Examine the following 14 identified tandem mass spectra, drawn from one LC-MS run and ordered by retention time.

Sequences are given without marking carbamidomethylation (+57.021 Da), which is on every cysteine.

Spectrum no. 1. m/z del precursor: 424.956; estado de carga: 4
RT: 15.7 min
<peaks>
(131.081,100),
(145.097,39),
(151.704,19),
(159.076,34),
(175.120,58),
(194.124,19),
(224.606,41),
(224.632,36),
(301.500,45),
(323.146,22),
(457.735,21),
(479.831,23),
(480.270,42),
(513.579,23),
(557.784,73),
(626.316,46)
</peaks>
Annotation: 175.120 -> y_1 | 457.735 -> y_8^2+ | 557.784 -> y_10^2+ | 626.316 -> y_11^2+ | 513.579 -> y_14^3+ | 159.076 -> b_2 | 131.081 -> a_2
Call: SATADHAEERTNPAAR (confidence 0.90)
Explained intensity: 55%; Cleavages seen: 5 of 15; Organism: Streptomyces peucetius; Neutral mass: 1695.795 Da

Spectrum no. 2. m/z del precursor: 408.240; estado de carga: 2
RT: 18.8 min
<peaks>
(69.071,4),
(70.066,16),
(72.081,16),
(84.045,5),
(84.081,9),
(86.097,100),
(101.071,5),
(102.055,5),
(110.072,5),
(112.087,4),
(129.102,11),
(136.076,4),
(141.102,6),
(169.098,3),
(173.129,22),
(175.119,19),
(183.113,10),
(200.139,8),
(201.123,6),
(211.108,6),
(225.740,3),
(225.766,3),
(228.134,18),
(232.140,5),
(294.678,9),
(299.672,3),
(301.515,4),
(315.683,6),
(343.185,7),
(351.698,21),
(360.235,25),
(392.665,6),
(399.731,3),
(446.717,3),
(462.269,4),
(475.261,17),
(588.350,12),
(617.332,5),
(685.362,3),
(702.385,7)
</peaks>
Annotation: 175.119 -> y_1 | 232.140 -> y_2 | 360.235 -> y_3 | 475.261 -> y_4 | 588.350 -> y_5 | 294.678 -> y_5^2+ | 702.385 -> y_6 | 351.698 -> y_6^2+ | 228.134 -> b_2 | 685.362 -> y_6-NH3 | 343.185 -> y_6-NH3^2+ | 211.108 -> b_2-NH3 | 200.139 -> a_2 | 399.731 -> p-NH3^2+ | 84.081 -> immonium K-NH3 | 86.097 -> immonium L/I | 112.087 -> immonium R-NH3
Call: INLDKGR (confidence 0.99)
Explained intensity: 64%; Cleavages seen: 6 of 6; Organism: Streptomyces peucetius; Neutral mass: 814.465 Da

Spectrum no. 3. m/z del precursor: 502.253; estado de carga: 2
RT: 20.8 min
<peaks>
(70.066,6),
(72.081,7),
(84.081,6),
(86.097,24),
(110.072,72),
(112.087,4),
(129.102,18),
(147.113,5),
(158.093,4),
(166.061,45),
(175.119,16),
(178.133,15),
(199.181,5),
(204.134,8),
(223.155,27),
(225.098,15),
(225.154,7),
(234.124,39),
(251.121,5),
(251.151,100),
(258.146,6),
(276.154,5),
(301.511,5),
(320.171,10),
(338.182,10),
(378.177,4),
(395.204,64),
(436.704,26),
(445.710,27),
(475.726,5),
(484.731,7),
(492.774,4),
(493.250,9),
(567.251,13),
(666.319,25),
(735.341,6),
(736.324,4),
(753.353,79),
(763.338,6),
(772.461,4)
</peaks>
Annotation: 175.119 -> y_1 | 395.204 -> y_3 | 567.251 -> y_5 | 666.319 -> y_6 | 753.353 -> y_7 | 445.710 -> y_8^2+ | 251.151 -> b_2 | 338.182 -> b_3 | 158.093 -> y_1-NH3 | 378.177 -> y_3-NH3 | 735.341 -> y_7-H2O | 736.324 -> y_7-NH3 | 436.704 -> y_8-H2O^2+ | 320.171 -> b_3-H2O | 223.155 -> a_2 | 493.250 -> p-H2O^2+ | 225.098 -> internal HS | 72.081 -> immonium V | 86.097 -> immonium L/I | 110.072 -> immonium H | 112.087 -> immonium R-NH3
Call: LHSVGDYGR (confidence 0.99)
Explained intensity: 73%; Cleavages seen: 6 of 8; Neutral mass: 1002.491 Da

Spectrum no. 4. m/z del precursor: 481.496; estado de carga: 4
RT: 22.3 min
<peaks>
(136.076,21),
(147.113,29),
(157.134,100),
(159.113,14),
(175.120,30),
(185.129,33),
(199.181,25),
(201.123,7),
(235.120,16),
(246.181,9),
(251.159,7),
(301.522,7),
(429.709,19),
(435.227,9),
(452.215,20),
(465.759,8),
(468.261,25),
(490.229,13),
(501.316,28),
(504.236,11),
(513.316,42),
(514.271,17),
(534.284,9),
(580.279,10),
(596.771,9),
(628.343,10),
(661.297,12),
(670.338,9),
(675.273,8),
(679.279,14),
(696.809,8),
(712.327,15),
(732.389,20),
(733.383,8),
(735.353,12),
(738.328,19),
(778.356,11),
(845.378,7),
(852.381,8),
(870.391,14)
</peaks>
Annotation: 147.113 -> y_1 | 246.181 -> y_2 | 732.389 -> y_7 | 435.227 -> y_8^2+ | 580.279 -> y_16^3+ | 185.129 -> b_2 | 201.123 -> y_4-NH3^2+ | 157.134 -> a_2
Call: AIVEDRPDGTHANEATVK (confidence 0.90)
Explained intensity: 31%; Cleavages seen: 5 of 17; Organism: Streptomyces peucetius; Neutral mass: 1921.955 Da

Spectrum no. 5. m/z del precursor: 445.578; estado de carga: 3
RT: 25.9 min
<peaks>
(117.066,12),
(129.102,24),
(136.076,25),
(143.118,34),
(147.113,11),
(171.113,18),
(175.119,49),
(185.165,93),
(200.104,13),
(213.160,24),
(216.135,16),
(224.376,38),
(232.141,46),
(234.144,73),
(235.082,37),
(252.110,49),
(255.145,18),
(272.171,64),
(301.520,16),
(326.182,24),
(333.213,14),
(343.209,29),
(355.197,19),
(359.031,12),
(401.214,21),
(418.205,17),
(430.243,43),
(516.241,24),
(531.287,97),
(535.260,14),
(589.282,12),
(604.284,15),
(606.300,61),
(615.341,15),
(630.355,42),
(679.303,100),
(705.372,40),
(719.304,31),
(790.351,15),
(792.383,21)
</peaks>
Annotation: 175.119 -> y_1 | 343.209 -> y_3 | 430.243 -> y_4 | 531.287 -> y_5 | 630.355 -> y_6 | 252.110 -> b_2 | 535.260 -> b_5 | 606.300 -> b_6 | 705.372 -> b_7 | 326.182 -> y_3-NH3 | 235.082 -> b_2-NH3 | 589.282 -> b_6-NH3 | 355.197 -> internal PSVA
Call: NHPSVAVVTSPAR (confidence 0.98)
Explained intensity: 39%; Cleavages seen: 8 of 12; Organism: Streptomyces peucetius; Neutral mass: 1333.712 Da

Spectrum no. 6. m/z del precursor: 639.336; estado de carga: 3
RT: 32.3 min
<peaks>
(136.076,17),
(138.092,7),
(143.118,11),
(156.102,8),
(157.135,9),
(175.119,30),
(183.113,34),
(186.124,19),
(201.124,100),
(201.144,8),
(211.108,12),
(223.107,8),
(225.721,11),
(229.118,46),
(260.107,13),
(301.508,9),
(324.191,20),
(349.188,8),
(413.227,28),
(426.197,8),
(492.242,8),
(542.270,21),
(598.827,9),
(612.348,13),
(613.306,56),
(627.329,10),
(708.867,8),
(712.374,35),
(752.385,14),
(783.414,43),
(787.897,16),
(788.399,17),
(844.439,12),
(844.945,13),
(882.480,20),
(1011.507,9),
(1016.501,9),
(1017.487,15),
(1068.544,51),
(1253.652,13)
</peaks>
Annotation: 175.119 -> y_1 | 413.227 -> y_3 | 542.270 -> y_4 | 613.306 -> y_5 | 712.374 -> y_6 | 783.414 -> y_7 | 882.480 -> y_8 | 1011.507 -> y_9 | 1068.544 -> y_10 | 598.827 -> y_11^2+ | 1253.652 -> y_12 | 627.329 -> y_12^2+ | 708.867 -> y_13^2+ | 787.897 -> y_15^2+ | 844.439 -> y_16^2+ | 229.118 -> b_2 | 752.385 -> b_15^2+ | 211.108 -> b_2-H2O | 324.191 -> b_3-H2O | 1016.501 -> b_10-H2O | 1017.487 -> b_10-NH3 | 201.124 -> a_2 | 186.124 -> internal GK | 349.188 -> internal YGK | 136.076 -> immonium Y | 788.399 -> y_15^2+ isotope | 844.945 -> y_16^2+ isotope
Call: EVLASYGKGEVAVAEHTR (confidence 0.99)
Explained intensity: 82%; Cleavages seen: 14 of 17; Neutral mass: 1914.986 Da

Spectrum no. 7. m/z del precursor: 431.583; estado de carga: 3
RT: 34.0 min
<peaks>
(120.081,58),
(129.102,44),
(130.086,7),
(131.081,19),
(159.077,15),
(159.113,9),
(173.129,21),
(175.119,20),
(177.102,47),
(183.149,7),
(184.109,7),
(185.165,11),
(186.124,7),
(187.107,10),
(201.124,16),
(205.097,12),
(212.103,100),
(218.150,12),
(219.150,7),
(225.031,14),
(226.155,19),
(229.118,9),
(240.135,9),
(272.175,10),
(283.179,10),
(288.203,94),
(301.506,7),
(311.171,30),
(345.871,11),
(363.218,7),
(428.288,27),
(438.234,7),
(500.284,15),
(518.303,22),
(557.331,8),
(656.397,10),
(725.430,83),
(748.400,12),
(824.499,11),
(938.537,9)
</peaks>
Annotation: 175.119 -> y_1 | 288.203 -> y_2 | 500.284 -> y_4 | 725.430 -> y_6 | 363.218 -> y_6^2+ | 824.499 -> y_7 | 938.537 -> y_8 | 518.303 -> y_9^2+ | 345.871 -> y_9^3+ | 159.077 -> b_2 | 240.135 -> b_3-H2O | 131.081 -> a_2 | 311.171 -> internal VPN | 438.234 -> internal PKPD
Call: ASVPNVPKPDLR (confidence 0.99)
Explained intensity: 41%; Cleavages seen: 8 of 11; Organism: Streptomyces peucetius; Neutral mass: 1291.727 Da

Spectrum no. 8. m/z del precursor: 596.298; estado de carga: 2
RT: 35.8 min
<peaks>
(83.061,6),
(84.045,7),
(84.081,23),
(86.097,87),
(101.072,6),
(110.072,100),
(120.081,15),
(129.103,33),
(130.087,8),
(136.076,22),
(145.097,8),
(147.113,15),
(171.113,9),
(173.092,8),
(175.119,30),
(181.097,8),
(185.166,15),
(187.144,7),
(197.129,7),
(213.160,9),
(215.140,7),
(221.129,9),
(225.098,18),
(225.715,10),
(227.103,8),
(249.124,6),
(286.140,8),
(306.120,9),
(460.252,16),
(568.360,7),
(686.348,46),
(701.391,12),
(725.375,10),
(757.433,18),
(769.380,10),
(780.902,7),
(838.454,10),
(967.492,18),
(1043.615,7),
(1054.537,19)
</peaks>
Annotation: 175.119 -> y_1 | 725.375 -> y_6 | 838.454 -> y_7 | 967.492 -> y_8 | 1054.537 -> y_9 | 225.098 -> b_2 | 84.045 -> immonium E-H2O | 86.097 -> immonium L/I | 110.072 -> immonium H | 120.081 -> immonium F
Call: HSEIFFNAAR (confidence 0.99)
Explained intensity: 46%; Cleavages seen: 5 of 9; Neutral mass: 1190.581 Da

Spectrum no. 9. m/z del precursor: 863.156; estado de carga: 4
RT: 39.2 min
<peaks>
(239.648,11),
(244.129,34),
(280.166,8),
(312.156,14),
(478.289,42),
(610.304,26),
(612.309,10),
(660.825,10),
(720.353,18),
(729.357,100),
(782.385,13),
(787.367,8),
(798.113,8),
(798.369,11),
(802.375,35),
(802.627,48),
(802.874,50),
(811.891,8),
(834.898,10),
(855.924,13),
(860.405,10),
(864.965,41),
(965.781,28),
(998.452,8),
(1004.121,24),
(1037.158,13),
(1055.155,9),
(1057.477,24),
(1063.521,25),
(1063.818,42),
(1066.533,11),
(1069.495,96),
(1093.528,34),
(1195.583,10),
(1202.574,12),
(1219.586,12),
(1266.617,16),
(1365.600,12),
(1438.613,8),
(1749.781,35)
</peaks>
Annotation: 478.289 -> y_3 | 239.648 -> y_3^2+ | 610.304 -> y_10^2+ | 660.825 -> y_11^2+ | 729.357 -> y_12^2+ | 860.405 -> y_14^2+ | 1057.477 -> y_18^2+ | 965.781 -> y_26^3+ | 1004.121 -> y_27^3+ | 1069.495 -> y_29^3+ | 802.375 -> y_29^4+ | 244.129 -> b_2 | 1202.574 -> y_10-NH3 | 720.353 -> y_12-H2O^2+ | 312.156 -> internal PVD | 612.309 -> internal PVDGSR | 802.627 -> y_29^4+ isotope | 802.874 -> y_29^4+ 2nd isotope
Call: DKPVDGSRPTPADSSGYFDHTPQNVGMDFRR (confidence 0.90)
Explained intensity: 63%; Cleavages seen: 9 of 30; Organism: Streptomyces peucetius; Neutral mass: 3448.595 Da

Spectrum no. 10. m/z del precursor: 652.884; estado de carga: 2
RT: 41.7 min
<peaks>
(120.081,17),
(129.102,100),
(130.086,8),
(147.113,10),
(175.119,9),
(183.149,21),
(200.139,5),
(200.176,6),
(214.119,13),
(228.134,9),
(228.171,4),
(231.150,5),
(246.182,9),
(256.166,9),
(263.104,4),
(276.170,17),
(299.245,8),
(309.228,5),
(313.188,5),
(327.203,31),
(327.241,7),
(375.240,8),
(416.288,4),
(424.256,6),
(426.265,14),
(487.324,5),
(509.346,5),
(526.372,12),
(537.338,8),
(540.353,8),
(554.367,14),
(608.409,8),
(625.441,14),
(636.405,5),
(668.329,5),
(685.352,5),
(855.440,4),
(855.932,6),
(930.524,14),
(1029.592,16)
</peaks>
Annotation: 147.113 -> y_1 | 246.182 -> y_2 | 416.288 -> y_4 | 487.324 -> y_5 | 930.524 -> y_9 | 1029.592 -> y_10 | 276.170 -> b_2 | 375.240 -> b_3 | 129.102 -> y_1-H2O | 130.086 -> y_1-NH3 | 228.171 -> y_2-H2O | 327.241 -> y_3-H2O | 256.166 -> internal LAA | 120.081 -> immonium F
Call: FKVSENLAAVVK (confidence 0.99)
Explained intensity: 49%; Cleavages seen: 6 of 11; Organism: Streptomyces peucetius; Neutral mass: 1303.753 Da

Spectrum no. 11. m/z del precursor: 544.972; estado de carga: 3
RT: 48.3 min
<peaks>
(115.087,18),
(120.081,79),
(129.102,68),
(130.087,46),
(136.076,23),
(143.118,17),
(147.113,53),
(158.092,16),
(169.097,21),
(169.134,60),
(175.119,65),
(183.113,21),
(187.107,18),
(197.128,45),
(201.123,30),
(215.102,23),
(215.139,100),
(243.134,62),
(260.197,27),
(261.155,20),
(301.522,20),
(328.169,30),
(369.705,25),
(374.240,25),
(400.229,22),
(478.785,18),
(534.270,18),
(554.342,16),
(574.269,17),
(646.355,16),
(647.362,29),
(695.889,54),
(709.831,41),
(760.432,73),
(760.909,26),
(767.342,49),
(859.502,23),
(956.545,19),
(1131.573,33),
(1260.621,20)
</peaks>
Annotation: 147.113 -> y_1 | 260.197 -> y_2 | 374.240 -> y_3 | 261.155 -> y_4^2+ | 646.355 -> y_11^2+ | 695.889 -> y_12^2+ | 243.134 -> b_2 | 129.102 -> y_1-H2O | 130.087 -> y_1-NH3 | 215.139 -> a_2 | 120.081 -> immonium F
Call: IEVEGDRIVTFNLK (confidence 0.90)
Explained intensity: 40%; Cleavages seen: 6 of 13; Neutral mass: 1631.894 Da

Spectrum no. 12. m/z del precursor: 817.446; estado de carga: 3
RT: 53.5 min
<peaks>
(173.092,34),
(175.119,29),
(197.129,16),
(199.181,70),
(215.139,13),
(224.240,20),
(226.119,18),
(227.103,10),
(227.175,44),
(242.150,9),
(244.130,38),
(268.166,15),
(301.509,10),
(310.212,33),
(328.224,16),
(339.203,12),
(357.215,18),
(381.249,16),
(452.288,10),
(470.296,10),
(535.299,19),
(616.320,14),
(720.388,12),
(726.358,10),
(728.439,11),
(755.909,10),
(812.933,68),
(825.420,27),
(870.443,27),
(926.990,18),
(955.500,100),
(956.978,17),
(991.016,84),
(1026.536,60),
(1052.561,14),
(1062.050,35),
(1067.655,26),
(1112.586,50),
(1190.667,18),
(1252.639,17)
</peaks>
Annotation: 175.119 -> y_1 | 616.320 -> y_5 | 535.299 -> y_9^2+ | 720.388 -> y_13^2+ | 755.909 -> y_14^2+ | 812.933 -> y_15^2+ | 870.443 -> y_16^2+ | 926.990 -> y_17^2+ | 955.500 -> y_18^2+ | 991.016 -> y_19^2+ | 1026.536 -> y_20^2+ | 1062.050 -> y_21^2+ | 1112.586 -> y_22^2+ | 227.175 -> b_2 | 328.224 -> b_3 | 470.296 -> b_5 | 1052.561 -> y_9-NH3 | 1252.639 -> y_11-NH3 | 310.212 -> b_3-H2O | 381.249 -> b_4-H2O | 452.288 -> b_5-H2O | 199.181 -> a_2 | 173.092 -> internal TA | 197.129 -> internal LT-H2O | 215.139 -> internal LT | 226.119 -> internal TAA-H2O | 227.103 -> internal EP | 242.150 -> internal AGL | 244.130 -> internal TAA | 268.166 -> internal LPG | 357.215 -> internal LTAA
Call: LLTAAAGLDNAAVAEPSRLPGWTR (confidence 0.99)
Explained intensity: 86%; Cleavages seen: 13 of 23; Neutral mass: 2449.316 Da

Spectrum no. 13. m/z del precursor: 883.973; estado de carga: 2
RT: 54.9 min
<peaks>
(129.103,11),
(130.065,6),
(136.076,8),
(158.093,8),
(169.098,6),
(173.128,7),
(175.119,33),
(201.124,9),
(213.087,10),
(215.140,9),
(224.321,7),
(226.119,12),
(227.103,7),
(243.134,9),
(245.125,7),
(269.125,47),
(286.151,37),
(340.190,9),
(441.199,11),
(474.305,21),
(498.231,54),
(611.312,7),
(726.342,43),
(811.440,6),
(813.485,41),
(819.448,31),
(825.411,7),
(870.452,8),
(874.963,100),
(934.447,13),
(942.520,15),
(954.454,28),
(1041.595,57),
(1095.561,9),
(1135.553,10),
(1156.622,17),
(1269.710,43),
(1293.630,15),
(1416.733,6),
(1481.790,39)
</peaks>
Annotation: 175.119 -> y_1 | 474.305 -> y_4 | 813.485 -> y_7 | 942.520 -> y_8 | 1041.595 -> y_9 | 1156.622 -> y_10 | 1269.710 -> y_11 | 1481.790 -> y_13 | 819.448 -> y_14^2+ | 286.151 -> b_2 | 498.231 -> b_4 | 611.312 -> b_5 | 726.342 -> b_6 | 825.411 -> b_7 | 954.454 -> b_8 | 1293.630 -> b_11 | 158.093 -> y_1-NH3 | 245.125 -> y_2-NH3 | 269.125 -> b_2-NH3 | 874.963 -> p-H2O^2+ | 173.128 -> internal LS-CO | 201.124 -> internal LS | 213.087 -> internal PD | 215.140 -> internal LE-CO | 227.103 -> internal EP | 243.134 -> internal LE | 441.199 -> internal PDLD
Call: ERPDLDVEPLEVLSR (confidence 0.99)
Explained intensity: 86%; Cleavages seen: 9 of 14; Organism: Streptomyces peucetius; Neutral mass: 1765.931 Da

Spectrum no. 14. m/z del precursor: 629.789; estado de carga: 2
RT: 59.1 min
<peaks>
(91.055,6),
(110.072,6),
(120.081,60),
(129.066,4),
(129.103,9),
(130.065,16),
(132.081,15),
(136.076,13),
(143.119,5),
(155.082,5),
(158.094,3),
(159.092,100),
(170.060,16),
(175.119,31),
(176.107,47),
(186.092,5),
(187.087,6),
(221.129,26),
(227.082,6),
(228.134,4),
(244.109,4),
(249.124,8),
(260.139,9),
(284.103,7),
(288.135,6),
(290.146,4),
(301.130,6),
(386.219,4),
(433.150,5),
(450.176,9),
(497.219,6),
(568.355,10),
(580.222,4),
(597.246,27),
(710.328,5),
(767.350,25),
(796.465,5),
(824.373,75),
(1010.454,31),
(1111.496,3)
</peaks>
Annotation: 175.119 -> y_1 | 290.146 -> y_2 | 450.176 -> y_3 | 597.246 -> y_4 | 710.328 -> y_5 | 767.350 -> y_6 | 824.373 -> y_7 | 1010.454 -> y_8 | 1111.496 -> y_9 | 249.124 -> b_2 | 158.094 -> y_1-NH3 | 433.150 -> y_3-NH3 | 580.222 -> y_4-NH3 | 497.219 -> y_8-NH3^2+ | 221.129 -> a_2 | 228.134 -> internal GGI | 244.109 -> internal WG | 260.139 -> internal TW-CO | 288.135 -> internal TW | 301.130 -> internal WGG | 120.081 -> immonium F | 159.092 -> immonium W
Call: FTWGGIFCDR (confidence 0.99)
Explained intensity: 71%; Cleavages seen: 9 of 9; Organism: Streptomyces peucetius; Neutral mass: 1257.563 Da

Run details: The sample originates from Streptomyces peucetius subsp. caesius. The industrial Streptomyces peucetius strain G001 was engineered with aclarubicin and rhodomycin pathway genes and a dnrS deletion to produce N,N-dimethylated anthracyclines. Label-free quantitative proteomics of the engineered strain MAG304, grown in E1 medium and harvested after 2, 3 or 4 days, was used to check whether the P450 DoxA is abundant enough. Protein cleavage by trypsin. MS/MS on Q Exactive HF, fragmentation by HCD.